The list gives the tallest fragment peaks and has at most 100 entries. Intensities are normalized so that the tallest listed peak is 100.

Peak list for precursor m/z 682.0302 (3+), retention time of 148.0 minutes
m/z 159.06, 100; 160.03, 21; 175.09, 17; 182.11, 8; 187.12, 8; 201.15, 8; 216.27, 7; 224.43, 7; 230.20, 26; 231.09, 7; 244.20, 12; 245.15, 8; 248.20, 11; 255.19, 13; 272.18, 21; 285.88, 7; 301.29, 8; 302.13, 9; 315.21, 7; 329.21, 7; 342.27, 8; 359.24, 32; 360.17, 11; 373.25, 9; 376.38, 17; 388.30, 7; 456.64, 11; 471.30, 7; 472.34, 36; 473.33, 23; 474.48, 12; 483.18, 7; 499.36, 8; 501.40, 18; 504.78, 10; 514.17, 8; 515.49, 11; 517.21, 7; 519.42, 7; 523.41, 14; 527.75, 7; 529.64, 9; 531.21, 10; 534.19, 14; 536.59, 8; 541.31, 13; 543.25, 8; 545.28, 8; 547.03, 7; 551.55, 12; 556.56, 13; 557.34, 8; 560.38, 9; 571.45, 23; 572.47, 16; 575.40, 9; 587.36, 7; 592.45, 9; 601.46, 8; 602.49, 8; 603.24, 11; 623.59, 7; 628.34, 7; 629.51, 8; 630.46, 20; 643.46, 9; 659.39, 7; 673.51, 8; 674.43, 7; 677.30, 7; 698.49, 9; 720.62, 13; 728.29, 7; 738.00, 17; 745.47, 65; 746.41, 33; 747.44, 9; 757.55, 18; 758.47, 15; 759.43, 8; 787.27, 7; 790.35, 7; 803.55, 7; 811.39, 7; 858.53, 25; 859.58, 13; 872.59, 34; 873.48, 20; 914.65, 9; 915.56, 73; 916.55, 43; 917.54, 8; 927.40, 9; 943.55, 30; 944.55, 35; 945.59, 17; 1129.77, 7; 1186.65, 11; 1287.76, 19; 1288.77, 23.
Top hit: (+229.16)-ASLEDLGWADWVLSPR
Probability correct: 99%
Modifications: a TMT 6/10/11-plex tag on the N-terminus
Formula: C91[13C]4H143N22[15N]O27
Monoisotopic mass: 2043.0628 Da
Mass error: +2.9 ppm
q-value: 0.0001
Source protein: Growth/differentiation factor 15 (GDF15, Q99988)
Taxon: Homo sapiens
Order not fixed by the main ion series: A9-D10
Ions assigned:
159.06: immonium W
915.56: b7
745.47: b5
916.55: b7 isotope
472.34: y4
872.59: y7 or y15 2+
746.41: b5 isotope
359.24: y3
943.55: y8
858.53: b6
571.45: y5
272.18: y2
630.46: b4
1287.76: b10
757.55: y6
501.40: b3
175.09: y1
255.19: y2-NH3
859.58: b6 isotope
551.55: b8 2+
1186.65: y10
360.17: y3 isotope
301.29: b1
342.27: y3-NH3
1129.77: y9
388.30: b2

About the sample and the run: Organism(s): Homo sapiens. The peptides come from proteins digested with trypsin. Acquisition: HCD on Orbitrap Fusion. Fragment masses are of low resolution, good to about 0.5 m/z.